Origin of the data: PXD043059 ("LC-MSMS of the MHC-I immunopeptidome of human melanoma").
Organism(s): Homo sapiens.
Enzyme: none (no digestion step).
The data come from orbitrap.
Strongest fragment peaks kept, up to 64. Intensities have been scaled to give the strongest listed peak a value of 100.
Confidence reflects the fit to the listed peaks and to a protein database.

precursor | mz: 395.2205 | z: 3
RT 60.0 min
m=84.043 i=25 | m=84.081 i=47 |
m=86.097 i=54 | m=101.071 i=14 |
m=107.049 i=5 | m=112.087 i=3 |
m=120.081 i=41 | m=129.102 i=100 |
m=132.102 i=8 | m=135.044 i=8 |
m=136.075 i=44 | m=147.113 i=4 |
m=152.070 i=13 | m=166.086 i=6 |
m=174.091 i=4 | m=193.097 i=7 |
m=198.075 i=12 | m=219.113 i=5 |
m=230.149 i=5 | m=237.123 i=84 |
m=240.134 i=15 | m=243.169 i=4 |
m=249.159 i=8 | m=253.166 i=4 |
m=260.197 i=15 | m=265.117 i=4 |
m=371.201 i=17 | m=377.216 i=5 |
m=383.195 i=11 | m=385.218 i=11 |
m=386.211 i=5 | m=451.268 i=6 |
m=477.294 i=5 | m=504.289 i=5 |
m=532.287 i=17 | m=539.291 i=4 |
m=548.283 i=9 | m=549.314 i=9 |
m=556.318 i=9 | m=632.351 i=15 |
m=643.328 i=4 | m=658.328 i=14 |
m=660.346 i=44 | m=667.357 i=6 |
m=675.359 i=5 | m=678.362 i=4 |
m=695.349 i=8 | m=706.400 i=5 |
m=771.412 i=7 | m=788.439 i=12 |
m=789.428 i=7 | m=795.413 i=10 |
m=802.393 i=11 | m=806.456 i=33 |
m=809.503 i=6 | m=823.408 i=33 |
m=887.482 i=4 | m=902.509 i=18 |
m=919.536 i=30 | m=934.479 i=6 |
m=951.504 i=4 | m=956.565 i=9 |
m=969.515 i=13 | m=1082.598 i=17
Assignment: TYIRDFQKI (99%)
Cleavages seen: 5 of 8 | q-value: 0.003 | Protein: DNA damage-regulated autophagy modulator protein 2 (DRAM2, Q6UX65) | Location: 225-233 | Taxon: Homo sapiens | Residues the ladder does not order: R4-Q7
Peaks accounted for:
237.123 → a2
86.097 → imm L/I
84.081 → imm K-NH3
136.075 → imm Y
120.081 → imm F
806.456 → y6
919.536 → y7
902.509 → y7-NH3
1082.598 → y8
532.287 → int. IRDF
260.197 → y2
101.071 → imm Q
788.439 → y6-H2O
385.218 → int. IRD
548.283 → int. YIRD
132.102 → y1
789.428 → y6-NH3
451.268 → y7-H2O(2+)
265.117 → b2
243.169 → y2-NH3
112.087 → imm R-NH3